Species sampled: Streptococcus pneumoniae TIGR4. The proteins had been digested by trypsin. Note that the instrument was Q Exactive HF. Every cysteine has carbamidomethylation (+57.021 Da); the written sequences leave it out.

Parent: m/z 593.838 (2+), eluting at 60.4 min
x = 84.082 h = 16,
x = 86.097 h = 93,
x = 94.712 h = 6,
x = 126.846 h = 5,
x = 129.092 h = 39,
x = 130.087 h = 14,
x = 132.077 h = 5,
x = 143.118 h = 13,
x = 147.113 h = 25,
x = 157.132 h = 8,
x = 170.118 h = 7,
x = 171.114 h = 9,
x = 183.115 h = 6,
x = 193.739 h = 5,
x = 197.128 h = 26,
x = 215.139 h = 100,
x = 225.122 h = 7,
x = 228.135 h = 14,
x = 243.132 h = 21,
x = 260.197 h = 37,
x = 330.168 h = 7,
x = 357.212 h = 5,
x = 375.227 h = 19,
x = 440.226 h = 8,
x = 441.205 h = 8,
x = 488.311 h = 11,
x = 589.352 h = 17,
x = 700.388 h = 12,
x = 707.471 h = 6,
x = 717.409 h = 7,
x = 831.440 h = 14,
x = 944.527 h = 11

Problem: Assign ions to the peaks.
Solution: 215.139 -> a2, 86.097 -> Imm-L/I, 260.197 -> y2, 147.113 -> y1, 243.132 -> b2, 375.227 -> y3, 589.352 -> y5, 84.082 -> Imm-K-NH3, 130.087 -> y1-NH3, 228.135 -> internal LN, 700.388 -> y6-NH3, 944.527 -> y8, 488.311 -> y4, 330.168 -> internal TLD, 717.409 -> y6, 225.122 -> b2-H2O, 357.212 -> y3-H2O

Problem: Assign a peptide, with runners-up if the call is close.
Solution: EILNQTLDLK, 99%

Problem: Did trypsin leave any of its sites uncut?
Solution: No, none.

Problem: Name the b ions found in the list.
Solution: b2.

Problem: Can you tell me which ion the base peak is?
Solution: m/z 215.139: a2, the first 2 residues (EI), charge 1+, minus CO.